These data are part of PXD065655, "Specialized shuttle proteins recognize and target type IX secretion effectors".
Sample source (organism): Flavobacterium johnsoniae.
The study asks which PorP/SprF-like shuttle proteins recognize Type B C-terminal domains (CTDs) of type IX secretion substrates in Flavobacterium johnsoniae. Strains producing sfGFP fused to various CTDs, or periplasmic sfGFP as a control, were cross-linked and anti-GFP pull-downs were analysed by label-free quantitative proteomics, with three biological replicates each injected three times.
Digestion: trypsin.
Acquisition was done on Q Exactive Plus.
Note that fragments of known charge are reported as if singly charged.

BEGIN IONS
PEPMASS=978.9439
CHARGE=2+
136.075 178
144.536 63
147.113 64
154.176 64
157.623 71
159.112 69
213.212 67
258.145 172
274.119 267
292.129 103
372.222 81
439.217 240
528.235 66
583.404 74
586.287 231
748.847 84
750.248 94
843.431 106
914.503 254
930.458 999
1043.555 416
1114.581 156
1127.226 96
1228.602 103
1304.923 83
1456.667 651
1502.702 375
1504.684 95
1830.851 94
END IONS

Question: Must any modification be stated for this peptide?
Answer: Yes, this peptide has carbamidomethylation on C7.

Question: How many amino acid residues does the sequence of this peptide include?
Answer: 18 residues in total.

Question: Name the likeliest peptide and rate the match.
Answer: FSGYGGC[+57.0215]NAISGSIFYEK (0.99)

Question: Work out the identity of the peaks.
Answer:
immonium Y: 136.075
y1: 147.113
y2-H2O: 258.145
b3-H2O: 274.119
b3: 292.129
y3: 439.217
y4: 586.287
y7: 843.431
y8: 930.458
y9: 1043.555
y10: 1114.581
y11: 1228.602
y14: 1502.702

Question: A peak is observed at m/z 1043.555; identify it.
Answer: The peak at m/z 1043.555 belongs to y9, i.e. the last 9 residues (ISGSIFYEK), charge 1+.

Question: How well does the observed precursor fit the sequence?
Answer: The calculated m/z equals 978.9435; accordingly, the error equals +0.5 ppm.